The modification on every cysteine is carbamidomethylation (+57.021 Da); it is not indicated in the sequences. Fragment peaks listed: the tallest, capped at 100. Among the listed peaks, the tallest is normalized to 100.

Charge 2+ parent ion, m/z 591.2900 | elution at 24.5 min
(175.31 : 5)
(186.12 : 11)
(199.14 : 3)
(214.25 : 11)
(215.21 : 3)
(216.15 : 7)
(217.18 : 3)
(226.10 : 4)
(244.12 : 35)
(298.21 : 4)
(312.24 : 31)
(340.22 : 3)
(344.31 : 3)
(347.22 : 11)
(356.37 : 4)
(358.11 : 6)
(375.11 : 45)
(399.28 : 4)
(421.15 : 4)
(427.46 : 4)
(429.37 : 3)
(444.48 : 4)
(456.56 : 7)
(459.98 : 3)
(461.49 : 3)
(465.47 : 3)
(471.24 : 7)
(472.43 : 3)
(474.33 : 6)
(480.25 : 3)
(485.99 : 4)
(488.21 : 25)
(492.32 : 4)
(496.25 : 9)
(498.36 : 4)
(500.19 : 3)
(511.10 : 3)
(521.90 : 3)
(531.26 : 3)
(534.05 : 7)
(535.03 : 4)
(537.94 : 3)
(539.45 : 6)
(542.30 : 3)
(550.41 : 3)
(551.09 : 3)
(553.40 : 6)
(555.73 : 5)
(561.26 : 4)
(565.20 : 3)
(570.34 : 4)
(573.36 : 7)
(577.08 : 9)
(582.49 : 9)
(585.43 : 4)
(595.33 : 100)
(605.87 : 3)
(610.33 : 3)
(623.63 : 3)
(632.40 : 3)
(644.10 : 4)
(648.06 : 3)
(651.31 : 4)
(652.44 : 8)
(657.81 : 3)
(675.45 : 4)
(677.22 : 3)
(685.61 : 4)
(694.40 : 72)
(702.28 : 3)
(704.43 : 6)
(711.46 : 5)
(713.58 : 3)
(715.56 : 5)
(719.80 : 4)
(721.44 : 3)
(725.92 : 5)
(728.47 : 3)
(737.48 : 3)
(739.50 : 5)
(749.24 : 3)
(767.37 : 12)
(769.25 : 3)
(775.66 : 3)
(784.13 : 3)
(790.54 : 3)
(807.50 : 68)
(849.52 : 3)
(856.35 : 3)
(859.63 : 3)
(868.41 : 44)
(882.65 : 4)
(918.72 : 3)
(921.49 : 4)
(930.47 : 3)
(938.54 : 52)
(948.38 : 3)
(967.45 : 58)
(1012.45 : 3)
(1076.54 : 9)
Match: NEMIVPADHR [firm, 99%]
Modifications: none; Molecular formula: C49H80N16O16S; Calculated mass: 1180.5659 Da; Intensity explained: 53%; Cleavages seen: 6 of 9; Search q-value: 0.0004; Observed mass: 1180.565 Da; Order not fixed by the main ion series: N1-E2, A7-D8, H9-R10
Fragment assignments:
216.15,a2
226.10,b2-18
244.12,b2
312.24,y2
347.22,a3
358.11,b3-17
375.11,b3
471.24,b4-17
480.25,y4-18
488.21,b4
498.36,y4
570.34,b5-17
582.49,prec-18^2
595.33,y5
694.40,y6
737.48,b7-18
807.50,y7
921.49,y8-17
938.54,y8

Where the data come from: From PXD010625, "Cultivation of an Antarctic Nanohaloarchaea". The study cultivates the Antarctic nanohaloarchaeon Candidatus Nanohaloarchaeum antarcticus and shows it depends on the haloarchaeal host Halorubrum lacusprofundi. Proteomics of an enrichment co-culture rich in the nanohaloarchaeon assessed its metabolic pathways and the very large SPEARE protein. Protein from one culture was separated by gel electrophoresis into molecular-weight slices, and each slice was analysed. Experimental condition: run type: fraction series; organism: Candidatus Nanohaloarchaeum antarcticus with Halorubrum lacusprofundi (enrichment co-culture); material: cells (whole cell protein extract); extract: SDS-PAGE gel slice, in-gel trypsin digest; fraction: gel slice below 52 kDa. Cleavage enzyme: trypsin. Instrument: Orbitrap Fusion Lumos. The fragment scans are low resolution (about ±0.5 m/z).